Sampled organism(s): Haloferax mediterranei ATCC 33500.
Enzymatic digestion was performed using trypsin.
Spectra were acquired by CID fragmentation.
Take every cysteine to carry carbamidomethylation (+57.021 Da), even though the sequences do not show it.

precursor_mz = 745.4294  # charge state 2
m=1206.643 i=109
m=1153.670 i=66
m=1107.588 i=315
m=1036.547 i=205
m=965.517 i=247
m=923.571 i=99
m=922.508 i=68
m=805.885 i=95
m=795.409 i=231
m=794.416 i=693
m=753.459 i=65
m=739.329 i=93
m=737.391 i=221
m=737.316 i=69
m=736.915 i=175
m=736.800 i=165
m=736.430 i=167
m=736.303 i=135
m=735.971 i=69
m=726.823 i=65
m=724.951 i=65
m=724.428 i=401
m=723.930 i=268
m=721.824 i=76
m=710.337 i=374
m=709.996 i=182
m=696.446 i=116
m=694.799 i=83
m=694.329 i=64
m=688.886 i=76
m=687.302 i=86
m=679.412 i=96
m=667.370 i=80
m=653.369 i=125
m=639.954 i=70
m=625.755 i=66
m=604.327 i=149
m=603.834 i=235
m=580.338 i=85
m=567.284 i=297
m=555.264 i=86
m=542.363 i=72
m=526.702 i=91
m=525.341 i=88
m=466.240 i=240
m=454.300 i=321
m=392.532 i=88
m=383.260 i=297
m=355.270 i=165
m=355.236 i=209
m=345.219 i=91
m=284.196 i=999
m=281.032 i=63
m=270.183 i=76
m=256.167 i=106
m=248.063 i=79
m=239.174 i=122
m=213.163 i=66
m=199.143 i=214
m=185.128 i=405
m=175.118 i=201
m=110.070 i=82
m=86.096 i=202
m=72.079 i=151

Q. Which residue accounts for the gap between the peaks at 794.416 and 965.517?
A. The gap amounts to 171.101; the matching residue is lysine (K) with carbamylation at residue mass 171.101.

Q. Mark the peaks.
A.
V immonium 72.079
L/I immonium 86.096
y1 175.118
b2 185.128
internal VV 199.143
b3 284.196
a4 355.270
b4 383.260
b5 454.300
y3 466.240
b6 525.341
y4 567.284
y11 2+ 603.834
y12 2+ 653.369
b7-NH3 679.412
y13 2+ 688.886
b7 696.446
p-H2O 2+ 736.430
p-NH3 2+ 736.915
y6 737.391
b8 753.459
y7 794.416
b10 923.571
y8 965.517
y9 1036.547
y10 1107.588
y11 1206.643

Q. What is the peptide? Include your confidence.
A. LAVVAAK(carb)GGLTYQR (fairly confident, 85%)

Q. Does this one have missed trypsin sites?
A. No missed cleavages.

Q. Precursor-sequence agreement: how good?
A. Since the calculated m/z is 745.4279, the error works out to +2.0 ppm.

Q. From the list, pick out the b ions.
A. b2, b3, b4, b5, b6, b7, b8 and b10.